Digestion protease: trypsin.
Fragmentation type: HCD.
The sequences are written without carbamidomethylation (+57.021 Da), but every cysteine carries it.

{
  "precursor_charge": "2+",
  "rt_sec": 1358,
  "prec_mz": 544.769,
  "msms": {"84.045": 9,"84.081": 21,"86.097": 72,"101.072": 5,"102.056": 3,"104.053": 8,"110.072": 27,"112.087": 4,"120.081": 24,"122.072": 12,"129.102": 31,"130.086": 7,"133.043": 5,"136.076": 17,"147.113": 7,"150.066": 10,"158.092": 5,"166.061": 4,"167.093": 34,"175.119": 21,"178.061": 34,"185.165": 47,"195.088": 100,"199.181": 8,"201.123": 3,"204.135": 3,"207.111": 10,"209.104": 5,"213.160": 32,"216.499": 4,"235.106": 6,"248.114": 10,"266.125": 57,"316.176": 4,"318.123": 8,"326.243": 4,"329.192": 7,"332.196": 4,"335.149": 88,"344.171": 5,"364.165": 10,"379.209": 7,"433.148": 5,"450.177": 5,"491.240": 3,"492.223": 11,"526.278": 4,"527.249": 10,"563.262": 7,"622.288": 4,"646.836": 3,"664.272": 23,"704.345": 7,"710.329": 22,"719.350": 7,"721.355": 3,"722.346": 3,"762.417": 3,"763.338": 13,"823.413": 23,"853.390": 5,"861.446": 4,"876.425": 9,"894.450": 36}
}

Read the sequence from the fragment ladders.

The precursor m/z of 544.769 at charge 2+ translates to a neutral mass of 1087.523 Da.

y ladder from the C-terminus, baseline water + proton = 19.018:
y1 175.119: +156.101 = R
y2 335.149: +160.030 = C(+57.02)
y3 450.177: +115.028 = D
y4 563.262: +113.085 = L/I
y5 710.329: +147.067 = F
y6 823.413: +113.084 = L/I
y7 894.450: +71.037 = A
From the last y ion to the intact peptide (MH+): 194.08 = a gap consistent with G + H

b series, read from the N-terminus, beginning at a proton (1.007):
b2 195.088: +194.081 = a gap consistent with G + H
b3 266.125: +71.037 = A
b4 379.209: +113.084 = L/I
b5 526.278: +147.069 = F

These singly charged ions give only part of the sequence: <194.081>ALFLDCR. L is written for L/I.

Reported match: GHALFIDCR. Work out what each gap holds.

GH accounts for the 194.081 gap (calc. 194.080).
Its calculated mass is 1087.523 Da, and the precursor gives 1087.523.

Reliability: 99%
Peak assignments:
- 195.088: b2
- 335.149: y2
- 86.097: immonium L/I
- 266.125: b3
- 894.450: y7
- 167.093: a2
- 110.072: immonium H
- 120.081: immonium F
- 823.413: y6
- 710.329: y5
- 175.119: y1
- 248.114: b3-H2O
- 318.123: y2-NH3
- 379.209: b4
- 563.262: y4
- 209.104: internal HA
- 450.177: y3
- 158.092: y1-NH3
- 133.043: immonium C(cam)
- 433.148: y3-NH3
- 112.087: immonium R-NH3
- 526.278: b5
- 332.196: internal ALF